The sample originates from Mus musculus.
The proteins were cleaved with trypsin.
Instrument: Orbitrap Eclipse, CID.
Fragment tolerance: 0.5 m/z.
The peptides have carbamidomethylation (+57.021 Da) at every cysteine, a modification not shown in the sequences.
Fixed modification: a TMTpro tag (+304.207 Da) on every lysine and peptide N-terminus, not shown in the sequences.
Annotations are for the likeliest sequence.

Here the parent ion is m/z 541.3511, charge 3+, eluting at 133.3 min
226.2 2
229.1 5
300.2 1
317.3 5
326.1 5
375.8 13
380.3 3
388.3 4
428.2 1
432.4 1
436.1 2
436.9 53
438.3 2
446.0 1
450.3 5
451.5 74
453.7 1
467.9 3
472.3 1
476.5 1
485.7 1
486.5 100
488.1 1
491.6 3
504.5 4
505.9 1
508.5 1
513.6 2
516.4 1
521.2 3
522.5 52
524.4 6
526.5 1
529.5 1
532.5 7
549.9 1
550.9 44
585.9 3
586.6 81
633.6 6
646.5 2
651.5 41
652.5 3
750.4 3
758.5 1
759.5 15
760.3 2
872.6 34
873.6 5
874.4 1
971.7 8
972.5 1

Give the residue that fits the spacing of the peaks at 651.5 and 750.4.
Peak-to-peak difference 98.9; matches valine (V), residue mass 99.1.

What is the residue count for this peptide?
Length: 9 residues.

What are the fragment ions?
226.2  y(1)^2
375.8  y(4)^2
380.3  b(4)^2
436.9  b(5)^2
451.5  y(1)
486.5  b(6)^2
504.5  y(2)-H2O
522.5  y(2)
550.9  b(7)^2
586.6  b(8)^2
646.5  b(3)
651.5  y(3)
652.5  y(3) isotope
750.4  y(4)
759.5  b(4)
760.3  b(4) isotope
872.6  b(5)
873.6  b(5) isotope
971.7  b(6)
972.5  b(6) isotope

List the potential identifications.
LLDLLVEAK
Confidence: confident
Other contenders: none close

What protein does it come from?
Putative ATP-dependent RNA helicase Pl10 (D1Pas1, P16381), residues 555 to 563 (shared; other genes: 2).

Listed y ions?
y1, y2, y3 and y4.